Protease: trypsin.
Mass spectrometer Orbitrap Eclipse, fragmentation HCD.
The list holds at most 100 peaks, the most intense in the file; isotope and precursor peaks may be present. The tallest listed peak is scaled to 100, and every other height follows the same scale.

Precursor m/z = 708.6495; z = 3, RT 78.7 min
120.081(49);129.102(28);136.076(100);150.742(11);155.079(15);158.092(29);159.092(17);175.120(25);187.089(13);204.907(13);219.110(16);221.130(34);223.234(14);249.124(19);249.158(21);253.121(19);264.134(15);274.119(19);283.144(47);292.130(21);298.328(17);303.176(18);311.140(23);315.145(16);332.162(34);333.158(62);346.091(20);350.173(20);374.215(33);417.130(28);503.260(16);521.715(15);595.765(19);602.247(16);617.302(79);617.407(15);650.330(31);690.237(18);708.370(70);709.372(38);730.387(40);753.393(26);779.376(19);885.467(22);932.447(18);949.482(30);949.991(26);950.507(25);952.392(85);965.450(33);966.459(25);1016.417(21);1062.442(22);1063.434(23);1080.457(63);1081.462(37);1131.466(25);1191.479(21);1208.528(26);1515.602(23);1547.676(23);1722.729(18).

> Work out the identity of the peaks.
136.076	imm(Y)
952.392	y7
617.302	y5
1080.457	y8
333.158	b3
120.081	imm(F)
283.144	internal FY-CO
730.387	y6
1081.462	y8 iso1
374.215	y3
158.092	a2
1208.528	y9
175.120	y1
1063.434	y8-NH3
311.140	internal FY
1062.442	y8-H2O
1191.479	y9-NH3
292.130	internal YQ
595.765	y9-H2O++
303.176	y2
503.260	y4
315.145	b3-H2O
264.134	internal YQ-CO

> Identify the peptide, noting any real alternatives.
NAFYIGSYQQC(+119.00)INEAQR (0.90)

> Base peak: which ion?
The m/z 136.076 peak is imm(Y), meaning the immonium ion of tyrosine.

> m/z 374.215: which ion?
You are looking at y3 at m/z 374.215, which corresponds to the last 3 residues (AQR), charge 1+.

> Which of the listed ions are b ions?
b3.